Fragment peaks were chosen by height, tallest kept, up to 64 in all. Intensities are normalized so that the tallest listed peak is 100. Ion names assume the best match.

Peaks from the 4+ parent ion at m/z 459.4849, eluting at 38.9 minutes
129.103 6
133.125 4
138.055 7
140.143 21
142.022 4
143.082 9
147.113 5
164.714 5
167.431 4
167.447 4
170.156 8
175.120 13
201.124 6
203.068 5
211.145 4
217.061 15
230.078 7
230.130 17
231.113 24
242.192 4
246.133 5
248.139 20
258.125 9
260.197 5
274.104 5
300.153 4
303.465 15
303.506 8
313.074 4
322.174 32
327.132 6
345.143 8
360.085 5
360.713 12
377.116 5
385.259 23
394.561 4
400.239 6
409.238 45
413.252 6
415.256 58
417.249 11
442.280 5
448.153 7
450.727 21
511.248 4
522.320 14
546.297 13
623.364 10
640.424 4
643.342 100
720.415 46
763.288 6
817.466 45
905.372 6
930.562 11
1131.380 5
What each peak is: 175.120 = y1 +R | 385.259 = y3 +PI | 522.320 = y4 +H | 623.364 = y5 +T | 720.415 = y6 +P | 360.713 = y6 2+ | 817.466 = y7 +P | 409.238 = y7 2+ | 930.562 = y8 +L | 143.082 = b2 +AA | 345.143 = b4 +SD | 905.372 = b9 | 400.239 = y7-H2O 2+ | 327.132 = b4-H2O | 511.248 = b6-H2O | 274.104 = internal ASD | 377.116 = internal M(ox)ND | 448.153 = internal AM(ox)ND
Assignment: AASDIAM(ox)NDLPPTHPIR (0.99)
Modified residues: oxidation on M7; Elemental formula: C78H127N23O26S; Calculated monoisotopic mass: 1833.9043 Da; Bonds covered: 9 of 16; Precursor neutral mass: 1833.910 Da; Stretches of unproven order: S3-D4, I5-D9, P15-I16

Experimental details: Species of origin: Drosophila melanogaster. Recorded for this sample: material: cultured cells; medium: Schneider's Drosophila medium; time: 48 h. The sample was digested using trypsin. Instrument used: Q Exactive HF. Fragmentation used: HCD.